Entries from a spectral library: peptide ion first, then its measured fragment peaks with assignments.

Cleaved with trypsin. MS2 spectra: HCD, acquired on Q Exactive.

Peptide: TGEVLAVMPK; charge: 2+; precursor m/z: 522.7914
120.081;23%  129.102;50%[y1-H2O]
130.050;5%  130.086;21%[y1-NH3]
131.082;23%[a2]  136.076;21%
141.066;7%[b2-H2O]  143.118;10%[int AV-CO]
147.113;38%[y1]  153.623;5%
155.082;5%  159.064;4%
159.077;54%[b2]  169.133;5%
170.045;5%  171.113;5%[int AV]
172.116;8%  173.128;12%
175.119;11%  183.113;12%
185.129;14%[int LA]  185.165;8%[int VL-CO]
187.072;18%[int GE]  187.144;10%
197.130;5%  200.139;5%
201.124;20%[int EV-CO]  213.160;6%[int VL]
215.140;7%  217.137;11%
226.154;17%[y2-H2O]  229.118;12%[int EV]
235.143;4%  243.133;5%
244.166;100%[y2]  252.109;4%
260.125;6%[a3]  260.197;6%
263.142;5%  270.109;6%[b3-H2O]
284.197;30%[int VLA]  286.139;8%[int GEV]
288.119;45%[b3]  288.151;5%
324.191;7%  359.195;5%[a4]
359.241;10%  375.207;34%[y3]
383.264;7%[int VLAV]  387.189;8%[b4]
395.231;5%  415.236;6%[int LAVM]
453.665;5%  470.497;4%
473.285;4%  474.274;12%[y4]
514.307;4%  543.354;4%
545.310;21%[y5]  569.332;5%
658.397;31%[y6]  730.390;6%
757.469;15%[y7]  943.521;5%[y9]
Probability correct: 99%

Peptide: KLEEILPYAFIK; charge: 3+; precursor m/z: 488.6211
120.081;81%[Imm-F]  127.039;13%
129.095;9%  129.103;100%[y1-H2O]
130.086;45%[y1-NH3]  136.076;79%[Imm-Y]
143.118;10%  145.049;14%
147.113;82%[y1]  149.495;10%
153.621;11%  157.134;11%
159.077;27%  169.134;12%
170.933;10%  173.128;28%
185.128;10%  187.072;18%
187.145;15%  192.098;9%
197.165;28%  201.124;11%
214.192;10%[a2]  215.137;14%[int LE-CO]
219.113;12%[int AF]  220.063;20%
228.135;31%  233.129;45%[int PY-CO]
233.165;19%  234.145;18%
235.108;14%[int YA]  242.187;24%[b2]
243.134;16%[int LE]  257.124;16%
260.197;46%[y2]  261.123;53%[int PY]
301.105;14%  325.186;11%
327.275;12%  331.162;11%
332.162;76%[int PYA]  348.189;19%
369.714;14%[y6++]  371.230;18%[b3]
372.178;41%[int LEE]  382.172;13%
407.266;14%[y3]  451.236;32%
478.304;43%[y4]  479.231;42%[int PYAF]
500.271;31%[b4]  539.245;13%
556.282;12%  561.345;11%
585.362;45%[a5]  595.344;22%[b5-H2O]
598.285;57%  599.274;15%
613.357;79%[b5]  641.368;35%[y5]
697.362;18%  726.434;13%[b6]
738.418;79%[y6]  836.444;15%
Probability correct: 99%

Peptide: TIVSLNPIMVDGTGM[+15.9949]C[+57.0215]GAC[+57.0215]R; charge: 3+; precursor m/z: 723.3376
120.081;67%  129.103;10%
142.123;5%  143.118;7%
161.092;10%  166.087;55%
171.077;5%  171.113;6%
173.129;5%  175.119;6%[y1]
181.097;5%  183.149;29%
187.109;6%  187.144;100%[a2]
189.087;16%  199.108;5%
201.124;6%  203.121;7%
207.113;12%  211.144;25%
215.139;41%[b2]  233.165;5%
235.108;6%  253.118;35%
257.197;7%  282.145;6%
282.182;7%  308.160;5%
314.208;6%[b3]  315.167;6%[int SLN]
325.187;8%[int LNP]  335.150;6%[y2]
342.184;7%[int PIM]  358.213;14%
383.229;8%[b4-H2O]  397.246;4%
414.235;5%[int VSLN]  463.209;14%[y4]
471.297;6%  496.315;5%[b5-H2O]
542.335;13%  556.282;4%[int PIMVD]
610.355;5%[b6-H2O]  611.346;5%[b6-NH3]
614.405;6%  623.239;15%[y5]
628.368;11%[b6]  641.404;8%
763.297;11%[y7-CH4SO]  784.518;5%
798.526;10%  800.345;5%
818.356;5%  827.296;10%[y7]
897.593;25%  917.414;5%
921.367;15%[y9-CH4SO]  985.364;13%[y9]
1036.393;13%[y10-CH4SO]  1100.392;14%[y10]
1135.466;8%[y11-CH4SO]  1199.458;7%[y11]
1266.501;8%[y12-CH4SO]  1330.500;7%[y12]
Probability correct: 99%

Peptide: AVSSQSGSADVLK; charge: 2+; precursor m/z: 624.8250
120.081;12%  129.066;4%
129.103;30%[y1-H2O]  130.086;14%[y1-NH3]
131.555;4%  136.075;4%
143.118;41%[a2]  147.076;6%
147.113;30%[y1]  149.045;19%
167.055;24%  171.113;16%[b2]
173.128;5%  175.071;5%
209.140;14%  216.098;6%[int GSA]
217.081;4%  221.084;45%
225.043;82%  226.042;10%
227.022;13%  237.085;3%
237.135;7%  239.095;100%
240.134;6%[b3-H2O]  249.122;6%
258.145;15%[b3]  260.197;12%[y2]
262.119;15%  276.156;9%
278.383;4%  281.050;5%
295.103;26%  299.061;31%
303.131;4%[int SSQ]  313.115;8%
331.136;6%  346.139;10%
347.230;7%  348.232;10%
355.071;5%  359.266;4%[y3]
363.189;24%  364.151;8%
369.123;10%  370.122;7%
397.151;4%  443.737;4%[y9-H2O++]
460.186;4%  466.222;4%
470.499;5%  477.232;5%
495.302;5%  545.333;7%[y5]
572.307;8%  589.267;6%
606.335;15%  607.269;7%
689.383;10%[y7]  776.417;18%[y8]
868.401;4%  887.446;7%[y9-NH3]
992.503;5%  1078.536;17%[y11]
Probability correct: 99%